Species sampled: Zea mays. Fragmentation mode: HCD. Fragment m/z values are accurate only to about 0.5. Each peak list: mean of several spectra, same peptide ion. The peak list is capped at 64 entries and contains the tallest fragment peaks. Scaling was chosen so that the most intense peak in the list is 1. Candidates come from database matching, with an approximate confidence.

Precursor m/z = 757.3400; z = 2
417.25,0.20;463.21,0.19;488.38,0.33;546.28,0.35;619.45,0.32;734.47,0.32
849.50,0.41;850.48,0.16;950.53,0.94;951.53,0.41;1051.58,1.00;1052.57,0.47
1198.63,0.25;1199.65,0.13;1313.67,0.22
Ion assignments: {"y4": 488.38, "y5": 619.45, "y6": 734.47, "y7": 849.50, "y8": 950.53, "y9": 1051.58, "y10": 1198.63, "y11": 1313.67, "b4": 463.21, "b5-18": 546.28, "y7 isotope": 850.48, "y8 isotope": 951.53, "y9 isotope": 1052.57, "y10 isotope": 1199.65}
Proposed peptides: {"EADFTTDDMILDK": 0.99}
Elemental formula: C64H100N14O26S
Matched intensity: 97%
Backbone bonds with an ion: 8 of 12
Order not fixed by the main ion series: E1-A2, I10-K13